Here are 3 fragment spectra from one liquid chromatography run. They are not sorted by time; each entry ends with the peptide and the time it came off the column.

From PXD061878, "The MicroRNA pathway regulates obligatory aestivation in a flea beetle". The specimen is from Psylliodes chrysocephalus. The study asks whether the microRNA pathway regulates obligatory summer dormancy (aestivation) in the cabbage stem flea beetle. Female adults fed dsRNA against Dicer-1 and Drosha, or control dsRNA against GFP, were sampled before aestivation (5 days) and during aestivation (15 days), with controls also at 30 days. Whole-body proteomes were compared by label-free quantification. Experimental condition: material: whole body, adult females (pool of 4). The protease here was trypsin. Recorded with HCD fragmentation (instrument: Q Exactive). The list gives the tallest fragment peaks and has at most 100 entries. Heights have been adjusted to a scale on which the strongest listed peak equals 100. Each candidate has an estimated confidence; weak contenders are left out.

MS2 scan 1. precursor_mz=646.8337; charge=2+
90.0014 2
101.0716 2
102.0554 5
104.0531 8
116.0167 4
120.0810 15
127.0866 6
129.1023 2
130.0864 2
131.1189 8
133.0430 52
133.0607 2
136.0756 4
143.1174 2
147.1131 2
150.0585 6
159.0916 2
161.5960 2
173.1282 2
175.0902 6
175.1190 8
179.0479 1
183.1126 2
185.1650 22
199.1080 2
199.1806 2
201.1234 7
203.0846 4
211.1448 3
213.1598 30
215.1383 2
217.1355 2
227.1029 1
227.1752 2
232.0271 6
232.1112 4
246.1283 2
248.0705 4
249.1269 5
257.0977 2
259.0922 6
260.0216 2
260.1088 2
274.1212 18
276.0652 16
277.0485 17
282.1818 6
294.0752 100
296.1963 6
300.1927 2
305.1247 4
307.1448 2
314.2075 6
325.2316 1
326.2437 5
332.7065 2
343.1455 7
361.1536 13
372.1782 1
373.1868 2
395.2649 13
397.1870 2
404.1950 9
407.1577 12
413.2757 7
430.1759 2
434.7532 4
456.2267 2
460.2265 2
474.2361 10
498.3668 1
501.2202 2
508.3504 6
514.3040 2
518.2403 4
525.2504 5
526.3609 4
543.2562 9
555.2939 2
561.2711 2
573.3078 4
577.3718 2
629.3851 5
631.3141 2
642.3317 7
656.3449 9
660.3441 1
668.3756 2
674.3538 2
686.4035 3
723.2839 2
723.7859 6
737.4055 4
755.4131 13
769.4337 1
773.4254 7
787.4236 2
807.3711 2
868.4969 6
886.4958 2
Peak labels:
294.0752,y(2)
133.0430,Imm-C(cam)
213.1598,b(2)
185.1650,a(2)
276.0652,y(2)-H2O
395.2649,b(4)-H2O
361.1536,int(SIC[+57.0215])
755.4131,b(7)-H2O
407.1577,y(3)
474.2361,int(LSIC[+57.0215])
343.1455,int(SIC[+57.0215]-H2O)
413.2757,b(4)
773.4254,b(7)
508.3504,b(5)-H2O
296.1963,int(LLS-H2O)
868.4969,b(8)-H2O
314.2075,int(LLS)
326.2437,b(3)
526.3609,b(5)
668.3756,b(6)-H2O
886.4958,b(8)
498.3668,a(5)
Possible identities: {"VLLSIC[+57.0215]SLLC[+57.0215]D": 0.99}
Eluted at 85.8 min

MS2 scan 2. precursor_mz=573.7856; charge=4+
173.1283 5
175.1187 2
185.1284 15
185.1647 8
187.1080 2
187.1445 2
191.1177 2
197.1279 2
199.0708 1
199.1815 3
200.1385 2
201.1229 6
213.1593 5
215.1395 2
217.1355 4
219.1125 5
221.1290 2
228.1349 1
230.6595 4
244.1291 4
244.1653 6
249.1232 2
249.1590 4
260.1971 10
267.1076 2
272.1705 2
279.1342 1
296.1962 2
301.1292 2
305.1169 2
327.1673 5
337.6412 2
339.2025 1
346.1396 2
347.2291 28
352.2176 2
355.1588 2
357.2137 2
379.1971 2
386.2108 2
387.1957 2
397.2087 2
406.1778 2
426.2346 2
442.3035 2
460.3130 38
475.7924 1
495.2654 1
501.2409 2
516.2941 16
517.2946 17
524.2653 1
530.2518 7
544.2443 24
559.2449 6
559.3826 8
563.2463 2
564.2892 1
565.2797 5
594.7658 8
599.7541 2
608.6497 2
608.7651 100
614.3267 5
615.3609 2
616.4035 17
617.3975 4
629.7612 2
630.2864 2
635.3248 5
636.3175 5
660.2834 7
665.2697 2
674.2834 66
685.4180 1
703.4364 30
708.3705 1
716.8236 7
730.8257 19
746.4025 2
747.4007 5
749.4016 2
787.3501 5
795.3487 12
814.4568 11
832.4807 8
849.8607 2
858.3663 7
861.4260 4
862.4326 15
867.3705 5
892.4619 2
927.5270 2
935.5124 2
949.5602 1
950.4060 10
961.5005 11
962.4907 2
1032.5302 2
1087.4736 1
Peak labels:
608.7651,b(10)^2
674.2834,b(6)
460.3130,y(4)
703.4364,y(7)
347.2291,y(3)
544.2443,b(9)^2
730.8257,b(12)^2
616.4035,y(6)
795.3487,b(13)^2
814.4568,y(8)-H2O
260.1971,y(2)
185.1647,int(VI-CO)
559.3826,y(5)
832.4807,y(8)
858.3663,b(15)-H2O^2
201.1229,int(IS)
559.2449,b(5)
173.1283,int(IS-CO)
867.3705,b(15)^2
787.3501,b(7)
213.1593,int(VI)
244.1291,int(SGV)
230.6595,y(4)^2
406.1778,b(10)^3
267.1076,int(HE)
352.2176,y(7)^2
599.7541,b(10)-H2O^2
357.2137,int(SGVI)
665.2697,b(11)-H2O^2
337.6412,b(6)^2
301.1292,int(YH)
387.1957,b(3)
442.3035,y(4)-H2O
685.4180,y(7)-H2O
1087.4736,b(9)
Possible identities: {"TREGN[+0.9840]DLYHEMIESGVISLK": 0.95}
Eluted at 57.9 min

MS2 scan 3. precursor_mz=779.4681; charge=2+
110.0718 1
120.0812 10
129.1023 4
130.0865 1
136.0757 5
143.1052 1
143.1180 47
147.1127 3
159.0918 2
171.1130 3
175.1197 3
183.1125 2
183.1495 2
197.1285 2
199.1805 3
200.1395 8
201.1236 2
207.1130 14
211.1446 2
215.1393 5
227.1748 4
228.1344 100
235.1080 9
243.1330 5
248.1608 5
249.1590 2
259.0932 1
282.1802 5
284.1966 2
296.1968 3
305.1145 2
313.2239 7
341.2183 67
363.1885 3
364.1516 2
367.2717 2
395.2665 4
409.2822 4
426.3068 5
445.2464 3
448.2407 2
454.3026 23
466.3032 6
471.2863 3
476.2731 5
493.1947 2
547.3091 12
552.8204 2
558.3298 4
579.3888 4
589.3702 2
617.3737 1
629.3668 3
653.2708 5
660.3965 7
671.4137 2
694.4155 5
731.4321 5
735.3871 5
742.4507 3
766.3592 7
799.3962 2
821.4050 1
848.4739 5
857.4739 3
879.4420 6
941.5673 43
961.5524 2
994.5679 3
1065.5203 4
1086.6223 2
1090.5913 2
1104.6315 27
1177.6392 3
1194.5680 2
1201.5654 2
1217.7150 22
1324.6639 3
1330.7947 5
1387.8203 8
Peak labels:
228.1344,b(2)
341.2183,b(3)
143.1180,a(1)
941.5673,y(9)
1104.6315,y(10)
454.3026,b(4)
1217.7150,y(11)
547.3091,y(5)
200.1395,a(2)
1387.8203,y(13)
313.2239,a(3)
660.3965,y(6)
466.3032,int(PLAIA)
1330.7947,y(12)
282.1802,int(PLA)
426.3068,a(4)
694.4155,y(13)^2
136.0757,Imm-Y
731.4321,y(7)
476.2731,y(4)
248.1608,y(2)
579.3888,int(PLAIAL)
227.1748,int(II)
129.1023,y(1)-H2O
395.2665,int(PLAI)
199.1805,int(II-CO)
471.2863,y(9)^2
363.1885,y(3)
147.1127,y(1)
445.2464,int(YPLA)
171.1130,b(1)
284.1966,int(GII)
211.1446,int(PL)
183.1495,int(PL-CO)
552.8204,y(10)^2
1086.6223,y(10)-H2O
130.0865,y(1)-NH3
Possible identities: {"[+57.0215]-IGIIYPLAIALDTK": 0.90}
Eluted at 83.6 min